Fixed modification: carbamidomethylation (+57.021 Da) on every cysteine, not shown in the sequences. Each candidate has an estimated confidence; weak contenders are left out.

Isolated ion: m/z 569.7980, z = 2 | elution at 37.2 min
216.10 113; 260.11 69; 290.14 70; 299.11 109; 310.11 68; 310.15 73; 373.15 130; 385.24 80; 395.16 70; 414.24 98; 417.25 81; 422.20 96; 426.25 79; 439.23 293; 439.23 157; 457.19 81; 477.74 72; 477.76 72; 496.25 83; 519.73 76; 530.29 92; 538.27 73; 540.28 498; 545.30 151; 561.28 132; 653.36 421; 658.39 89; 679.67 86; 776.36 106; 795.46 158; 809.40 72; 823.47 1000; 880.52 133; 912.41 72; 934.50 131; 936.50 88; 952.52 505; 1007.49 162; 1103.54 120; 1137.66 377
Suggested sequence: WEGLLTYTR [high, 99%]
Modifications: none; Chemical formula: C53H79N13O15; Matched intensity: 49%; Backbone bonds with an ion: 6 of 8; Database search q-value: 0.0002; Measured neutral mass: 1137.581 Da; Residues the ladder does not order: Y7-R9
Explained peaks:
439.23,y3
540.28,y4
653.36,y5
823.47,y7
952.52,y8
373.15,b3
422.20,y3-NH3
934.50,y8-H2O
561.28,prec-NH3^2+
385.24,internal GLLT

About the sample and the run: The sample originates from Caulobacter vibrioides NA1000. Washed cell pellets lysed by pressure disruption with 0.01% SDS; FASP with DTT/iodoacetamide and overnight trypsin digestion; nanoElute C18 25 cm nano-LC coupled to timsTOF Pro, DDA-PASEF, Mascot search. Experimental condition: strain: NA1000; material: whole cells. The sample was digested using trypsin. Instrument: timsTOF Pro.